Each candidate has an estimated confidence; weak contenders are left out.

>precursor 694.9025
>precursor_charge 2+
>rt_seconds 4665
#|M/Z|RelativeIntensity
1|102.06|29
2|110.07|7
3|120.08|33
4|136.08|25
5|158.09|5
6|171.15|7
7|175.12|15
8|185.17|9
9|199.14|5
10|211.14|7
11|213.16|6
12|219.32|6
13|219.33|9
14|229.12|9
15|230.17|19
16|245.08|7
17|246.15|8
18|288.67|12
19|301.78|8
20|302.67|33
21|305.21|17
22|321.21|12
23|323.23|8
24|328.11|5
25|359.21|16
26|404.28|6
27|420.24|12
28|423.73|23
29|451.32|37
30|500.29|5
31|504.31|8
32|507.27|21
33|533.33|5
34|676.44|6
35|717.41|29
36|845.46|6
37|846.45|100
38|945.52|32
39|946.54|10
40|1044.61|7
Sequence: [TMTpro]-DSPLEVVVLN (high)
Modifications: a TMTpro tag on the N-terminus | Formula: C56[13C]7H106N12[15N]2O20 | Mass error: +1.5 ppm | Explained intensity: 42% | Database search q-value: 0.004 | Precursor neutral mass: 1387.790 Da | Stretches of unproven order: P3-L4, L9-N10
Assigned peaks: 102.06: imm E | 229.12: y2-NH3 | 246.15: y2 | 305.21: whole tag | 420.24: b1 | 507.27: b2 | 717.41: b4 | 846.45: b5 | 945.52: b6 | 1044.61: b7

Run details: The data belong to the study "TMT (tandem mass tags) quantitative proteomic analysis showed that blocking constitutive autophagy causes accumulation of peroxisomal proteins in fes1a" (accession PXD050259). Species: Arabidopsis thaliana. Conditions of this sample: material: seedlings; medium: MS solid medium. Proteins were proteolysed with trypsin. Data were collected with HCD fragmentation on Q Exactive HF.